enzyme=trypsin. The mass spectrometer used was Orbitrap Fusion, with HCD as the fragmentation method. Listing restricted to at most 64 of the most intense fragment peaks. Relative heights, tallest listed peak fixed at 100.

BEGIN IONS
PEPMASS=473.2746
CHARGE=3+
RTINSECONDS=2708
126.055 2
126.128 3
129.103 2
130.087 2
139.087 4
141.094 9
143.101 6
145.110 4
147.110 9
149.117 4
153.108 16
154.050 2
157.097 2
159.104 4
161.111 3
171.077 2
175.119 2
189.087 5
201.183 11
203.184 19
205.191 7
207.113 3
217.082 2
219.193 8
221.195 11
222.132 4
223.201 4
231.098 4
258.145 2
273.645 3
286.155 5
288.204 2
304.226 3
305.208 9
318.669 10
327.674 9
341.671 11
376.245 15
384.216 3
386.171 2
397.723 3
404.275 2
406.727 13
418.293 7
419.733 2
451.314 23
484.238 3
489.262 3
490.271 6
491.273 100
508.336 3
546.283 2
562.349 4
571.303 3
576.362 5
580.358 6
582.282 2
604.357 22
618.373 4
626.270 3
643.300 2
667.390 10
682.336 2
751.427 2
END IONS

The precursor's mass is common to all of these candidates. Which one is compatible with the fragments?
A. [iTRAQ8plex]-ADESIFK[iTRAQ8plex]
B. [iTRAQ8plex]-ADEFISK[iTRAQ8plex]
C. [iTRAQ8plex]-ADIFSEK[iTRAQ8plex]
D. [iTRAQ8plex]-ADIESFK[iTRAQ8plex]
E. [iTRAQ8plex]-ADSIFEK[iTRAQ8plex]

C
A count of matched b and y ions gives 3 for A, 3 for B, 7 for C, 4 for D and 4 for E.

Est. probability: 99%
What each peak is:
  451.314 y1
  580.358 y2
  667.390 y3
  376.245 b1
  491.273 b2
  604.357 b3
  751.427 b4
  562.349 y2-H2O
  576.362 a3
  189.087 int(SE-CO)
  217.082 int(SE)